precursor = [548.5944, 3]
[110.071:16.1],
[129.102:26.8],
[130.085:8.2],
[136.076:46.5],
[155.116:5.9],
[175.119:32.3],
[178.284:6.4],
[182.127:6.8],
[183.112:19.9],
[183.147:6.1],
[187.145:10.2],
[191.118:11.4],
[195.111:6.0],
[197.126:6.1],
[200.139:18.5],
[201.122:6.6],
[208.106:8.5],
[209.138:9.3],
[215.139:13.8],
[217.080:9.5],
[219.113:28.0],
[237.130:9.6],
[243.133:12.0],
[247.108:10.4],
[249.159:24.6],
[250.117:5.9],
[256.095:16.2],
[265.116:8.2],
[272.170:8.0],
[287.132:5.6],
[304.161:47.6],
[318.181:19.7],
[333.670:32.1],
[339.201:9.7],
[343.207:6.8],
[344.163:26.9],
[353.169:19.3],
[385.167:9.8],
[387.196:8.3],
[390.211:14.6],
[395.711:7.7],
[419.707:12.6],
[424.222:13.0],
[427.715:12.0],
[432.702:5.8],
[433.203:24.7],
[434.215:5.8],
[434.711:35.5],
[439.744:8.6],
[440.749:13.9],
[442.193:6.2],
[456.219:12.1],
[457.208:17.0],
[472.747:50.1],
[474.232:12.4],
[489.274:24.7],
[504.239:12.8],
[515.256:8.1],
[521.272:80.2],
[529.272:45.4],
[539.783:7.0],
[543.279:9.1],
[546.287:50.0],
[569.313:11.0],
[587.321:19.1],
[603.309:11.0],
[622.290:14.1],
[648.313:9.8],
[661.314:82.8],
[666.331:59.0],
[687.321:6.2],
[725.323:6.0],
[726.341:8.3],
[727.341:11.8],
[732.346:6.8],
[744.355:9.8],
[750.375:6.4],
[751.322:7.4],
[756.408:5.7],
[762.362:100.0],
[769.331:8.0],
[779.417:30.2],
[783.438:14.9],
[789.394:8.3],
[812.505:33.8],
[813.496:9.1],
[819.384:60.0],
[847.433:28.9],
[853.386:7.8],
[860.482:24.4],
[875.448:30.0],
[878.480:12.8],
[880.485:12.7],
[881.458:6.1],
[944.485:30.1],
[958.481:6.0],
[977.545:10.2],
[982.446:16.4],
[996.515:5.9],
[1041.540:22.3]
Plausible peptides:
* NK[+42.0106]HEAM[+15.9949]ITDLEER (prob. 50%)
* [+42.0106]-NKHEAM[+15.9949]ITDLEER (prob. 25%)
* none of these (prob. 25%)
Precursor neutral mass: 1642.761 Da
Fragment ions (first sequence): {"immonium H": 110.07, "y_1+": 175.12, "y_2-NH3+": 287.13, "y_2+": 304.16, "b_6++": 385.17, "b_7-H2O++": 432.70, "y_3+": 433.20, "y_4+": 546.29, "b_5+": 622.29, "y_5+": 661.31, "y_6-H2O+": 744.36, "b_6-H2O+": 751.32, "y_6+": 762.36, "b_6+": 769.33, "y_7+": 875.45, "y_8-CH4SO+": 958.48}

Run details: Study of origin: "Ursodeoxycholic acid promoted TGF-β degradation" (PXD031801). The sample comes from Mus musculus. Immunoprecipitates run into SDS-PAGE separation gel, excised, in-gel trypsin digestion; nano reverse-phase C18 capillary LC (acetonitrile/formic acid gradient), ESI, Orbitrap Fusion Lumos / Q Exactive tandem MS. Enzymatic digestion was performed using trypsin. Acquisition: HCD on Orbitrap Fusion Lumos.